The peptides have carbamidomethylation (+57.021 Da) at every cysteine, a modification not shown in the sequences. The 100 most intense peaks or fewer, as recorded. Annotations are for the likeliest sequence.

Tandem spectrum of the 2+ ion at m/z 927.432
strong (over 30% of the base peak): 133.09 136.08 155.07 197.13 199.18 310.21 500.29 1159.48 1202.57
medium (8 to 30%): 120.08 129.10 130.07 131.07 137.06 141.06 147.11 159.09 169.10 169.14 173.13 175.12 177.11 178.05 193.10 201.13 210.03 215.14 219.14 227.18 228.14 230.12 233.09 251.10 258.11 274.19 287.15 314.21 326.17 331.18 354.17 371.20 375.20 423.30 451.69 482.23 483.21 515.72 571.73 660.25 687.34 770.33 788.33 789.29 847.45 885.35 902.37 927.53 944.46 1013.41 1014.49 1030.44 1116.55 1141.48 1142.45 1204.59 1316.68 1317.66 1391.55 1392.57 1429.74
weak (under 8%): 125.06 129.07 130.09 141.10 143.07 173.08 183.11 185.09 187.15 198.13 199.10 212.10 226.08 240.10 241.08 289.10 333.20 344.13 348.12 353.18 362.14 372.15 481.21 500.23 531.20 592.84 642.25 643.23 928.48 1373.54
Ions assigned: immonium Y at 136.08 | y2-H2O at 201.13 | y2 at 219.14 | a2 at 230.12 | b2-H2O at 240.10 | b2-NH3 at 241.08 | b2 at 258.11 | y3-H2O at 314.21 | b3-H2O at 353.18 | b3-NH3 at 354.17 | b3 at 371.20 | internal NQE at 372.15 | b4-H2O at 482.23 | b4-NH3 at 483.21 | b4 at 500.23 | internal CQNQ at 531.20 | b5-H2O at 642.25 | b5-NH3 at 643.23 | b5 at 660.25 | b6-H2O at 770.33 | b6 at 788.33 | b7-NH3 at 885.35 | b7 at 902.37 | b8-NH3 at 1013.41 | b8 at 1030.44 | b9-H2O at 1141.48 | b9-NH3 at 1142.45 | b9 at 1159.48 | b11-H2O at 1391.55
Suggested sequence: QEIECQNQEYSLLLS [almost certain]
Modified residues: only the fixed ones; Calculated mass: 1852.8513 Da; Backbone bonds with an ion: 9 of 14; Protein's organism: Homo sapiens; Precursor neutral mass: 1852.849 Da; Termini: one end was not made by the enzyme; Residues whose order the peaks leave open: Q1-E2, Y10-L13, L14-S15

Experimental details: The sample analysed here came from Homo sapiens. Experimental condition: strain: Jurkat clone E6-1; material: cells; medium: RPMI-1640 with 10% FBS. The peptides result from digestion with trypsin. The peptides were measured on Q Exactive. Fragment peaks have been charge-reduced to 1+ wherever their charge could be determined.